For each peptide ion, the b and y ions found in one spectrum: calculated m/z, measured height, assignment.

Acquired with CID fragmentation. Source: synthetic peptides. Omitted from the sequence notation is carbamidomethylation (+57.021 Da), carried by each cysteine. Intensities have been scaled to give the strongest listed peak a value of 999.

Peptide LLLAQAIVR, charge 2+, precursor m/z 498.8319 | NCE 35
175.119 50 y1+
227.175 350 b2+
274.187 120 y2+
293.687 20 y5++
340.259 170 b3+
385.748 220 y7++
387.271 90 y3+
411.297 100 b4+
442.290 60 y8++
458.309 160 y4+
539.355 70 b5+
586.367 260 y5+
610.392 70 b6+
657.404 420 y6+
723.476 80 b7+
770.488 999 y7+
822.545 80 b8+
883.572 20 y8+

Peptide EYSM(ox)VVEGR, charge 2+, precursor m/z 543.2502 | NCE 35
175.119 14 y1+
232.140 438 y2+
293.113 41 b2+
353.681 41 y6++
361.183 999 y3+
397.197 205 y7++
460.251 766 y4+
478.729 68 y8++
527.181 27 b4+
559.320 356 y5+
626.249 55 b5+
706.355 55 y6+
725.317 68 b6+
793.387 219 y7+
854.360 68 b7+

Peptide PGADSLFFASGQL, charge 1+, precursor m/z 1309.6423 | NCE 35
428.178 40 b5+
475.251 30 y5+
541.262 60 b6+
622.320 50 y6+
688.330 230 b7+
769.388 160 y7+
835.398 280 b8+
882.472 30 y8+
906.436 420 b9+
969.504 100 y9+
993.468 300 b10+
1050.489 130 b11+
1155.568 10 y11+
1178.548 999 b12+
1212.589 20 y12+

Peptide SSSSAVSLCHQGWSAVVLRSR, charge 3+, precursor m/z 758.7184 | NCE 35
262.151 10 y2+
315.706 10 y5++
349.135 10 b4+
420.173 30 b5+
444.275 10 y8++
519.241 20 b6+
531.336 10 y4+
565.825 60 y10++
606.273 20 b7+
629.854 50 y11++
630.405 280 y5+
698.384 140 y12++
719.357 20 b8+
729.473 40 y6+
737.823 100 b14++
778.399 320 y13++
800.510 20 y7+
822.875 10 b16++
834.941 250 y14++
872.410 10 b17++
878.457 999 y15++
879.388 470 b9+
927.991 559 y16++
928.952 310 b18++
963.510 200 y17++
1007.002 190 b19++
1016.447 30 b10+
1050.518 170 b20++
1144.505 10 b11+

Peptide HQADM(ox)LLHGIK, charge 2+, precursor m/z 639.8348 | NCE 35
260.197 29 y2+
266.125 314 b2+
284.184 14 y5++
317.218 185 y3+
337.162 43 b3+
340.726 200 y6++
414.244 14 y7++
452.189 271 b4+
454.277 243 y4+
471.758 43 y8++
481.729 100 b8++
507.276 43 y9++
510.240 799 b9++
567.361 871 y5+
571.305 500 y10++
599.224 371 b5+
680.445 71 y6+
712.308 71 b6+
825.392 257 b7+
827.481 285 y7+
942.508 214 y8+
962.451 200 b8+
1013.545 999 y9+
1019.473 43 b9+
1132.557 71 b10+
1141.603 143 y10+

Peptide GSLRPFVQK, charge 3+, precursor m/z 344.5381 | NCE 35
145.061 110 b2+
207.627 40 b4++
309.684 80 y5++
329.687 30 b6++
374.240 20 y3+
379.221 20 b7++
387.735 170 y6++
414.246 40 b4+
443.251 20 b8++
444.277 999 y7++
487.793 30 y8++
618.361 30 y5+

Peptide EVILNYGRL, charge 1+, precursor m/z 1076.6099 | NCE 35
342.202 60 b3+
345.224 30 y3+
455.286 20 b4+
508.288 110 y4+
569.329 60 b5+
622.331 100 y5+
732.393 70 b6+
735.415 90 y6+
789.414 20 b7+
848.499 70 y7+
945.515 999 b8+
947.567 879 y8+

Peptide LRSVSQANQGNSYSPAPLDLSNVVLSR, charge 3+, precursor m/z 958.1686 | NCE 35
357.224 20 b3+
375.235 120 y3+
428.735 20 b8++
456.293 60 b4+
474.303 140 y4+
492.765 10 b9++
543.325 20 b5+
573.372 70 y5+
578.297 20 b11++
606.851 649 y11++
621.813 50 b12++
642.370 80 y12++
671.383 90 b6+
687.415 110 y6+
690.896 839 y13++
703.345 90 b13++
734.412 490 y14++
742.421 100 b7+
746.861 340 b14++
774.447 290 y7+
795.387 40 b15++
815.944 90 y15++
830.906 500 b16++
856.464 100 b8+
859.460 80 y16++
879.432 40 b17++
887.531 200 y8+
916.481 20 y17++
935.974 160 b18++
944.992 100 y18++
984.522 140 b9+
993.487 110 b19++
1002.558 310 y9+
1009.021 80 y19++
1041.544 100 b10+
1050.029 100 b20++
1066.043 110 y20++
1093.545 80 b21++
1101.561 80 y21++
1115.642 60 y10+
1155.587 110 b11+
1165.590 20 y22++
1200.101 170 b23++
1209.106 70 y23++
1212.695 999 y11+
1242.619 70 b12+
1249.635 130 b24++
1258.641 20 y24++
1283.732 100 y12+
1302.157 20 y25++
1306.177 80 b25++
1349.693 50 b26++
1380.785 679 y13+
1405.682 250 b13+
1467.817 290 y14+
1492.714 330 b14+
1630.880 30 y15+
1660.804 160 b16+